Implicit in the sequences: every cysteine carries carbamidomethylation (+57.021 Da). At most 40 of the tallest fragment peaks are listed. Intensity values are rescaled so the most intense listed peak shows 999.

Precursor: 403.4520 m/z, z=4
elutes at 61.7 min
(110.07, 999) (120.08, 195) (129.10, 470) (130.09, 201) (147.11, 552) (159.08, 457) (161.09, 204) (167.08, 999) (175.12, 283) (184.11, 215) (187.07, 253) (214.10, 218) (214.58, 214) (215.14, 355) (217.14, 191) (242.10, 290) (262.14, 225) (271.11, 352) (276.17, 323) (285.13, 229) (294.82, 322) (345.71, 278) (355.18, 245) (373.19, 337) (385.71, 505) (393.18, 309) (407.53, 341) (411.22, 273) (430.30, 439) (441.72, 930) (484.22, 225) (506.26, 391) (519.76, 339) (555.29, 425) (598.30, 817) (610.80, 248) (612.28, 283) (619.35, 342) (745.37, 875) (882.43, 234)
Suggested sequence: QMLEAGVHFGHQTR
Est. probability: 99%
Not ruled out: none close
Formula: C69H107N23O20S; Calculated monoisotopic mass: 1609.7783 Da; Intensity explained: 51%; Bond coverage: 8 of 13; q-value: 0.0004; Precursor neutral mass: 1609.779 Da; Residues whose order the peaks leave open: Q1-L3, G6-V7, G10-Q12
Ion assignments: imm H = 110.07; y7++ = 441.72; y6+ = 745.37; y5+ = 598.30; y10++ = 555.29; y9++ = 519.76; b3+ = 373.19; y2+ = 276.17; y7+++ = 294.82; b2-H2O+ = 242.10; y1+ = 175.12; b6-H2O+ = 612.28; y11-H2O++ = 610.80; b3-H2O+ = 355.18; y7+ = 882.43; internal HF = 285.13; y4-H2O++ = 262.14; b4-H2O+ = 484.22; imm F = 120.08

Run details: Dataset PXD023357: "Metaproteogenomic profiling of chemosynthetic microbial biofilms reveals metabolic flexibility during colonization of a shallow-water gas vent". Sample conditions: organism: microbial mat metagenome (Epsilon- and Gammaproteobacteria); material: filamentous microbial biofilm; setting: shallow-water marine gas vent, about 3 m depth; extract: total protein, Laemmli buffer and urea, in-gel trypsin digest; method: label-free nanoLC-MS/MS, C18, Q Exactive HF, data-dependent acquisition. Proteins were cut into peptides with trypsin.